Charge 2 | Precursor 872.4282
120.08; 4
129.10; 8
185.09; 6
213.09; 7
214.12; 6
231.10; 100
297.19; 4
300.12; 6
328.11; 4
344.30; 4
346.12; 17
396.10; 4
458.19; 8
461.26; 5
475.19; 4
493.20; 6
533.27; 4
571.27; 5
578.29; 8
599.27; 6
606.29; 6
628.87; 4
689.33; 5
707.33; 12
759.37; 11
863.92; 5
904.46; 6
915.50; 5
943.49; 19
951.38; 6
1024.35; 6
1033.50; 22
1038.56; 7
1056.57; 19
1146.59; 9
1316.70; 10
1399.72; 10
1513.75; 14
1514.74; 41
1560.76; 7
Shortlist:
#1 ETDWKVIAINVEDPD	0.90
Modifications: none | Elemental formula: C77H118N18O28 | Monoisotopic mass: 1742.8363 Da | Cleavages seen: 6 of 14 | Protein match: Inorganic pyrophosphatase (PPA1, P37980) | Protein positions: 151-165 | Precursor neutral mass: 1742.842 Da | Stretches of unproven order: E1-T2, W4-V6, I7-A8, N10-D13, P14-D15
Ions assigned: b2-H2O (213.09) | int NV (214.12) | b2 (231.10) | b3-H2O (328.11) | b3 (346.12) | int NVED (458.19) | b6 (759.37) | a8 (915.50) | b8 (943.49) | b9-H2O (1038.56) | b9 (1056.57) | b13 (1513.75)

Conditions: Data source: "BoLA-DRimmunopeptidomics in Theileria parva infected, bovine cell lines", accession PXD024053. The sample was obtained from Bos taurus. Immunopeptidomics of Theileria parva-infected bovine lymphocyte cell lines with defined BoLA genotypes, to identify parasite peptides presented by BoLA-I and BoLA-DR as candidate T-cell antigens. These runs hold BoLA-DR (ILA-21) eluted peptides from individual cell lines, split into pooled odd and even HPLC fractions. The peptides were not produced by a protease digestion step.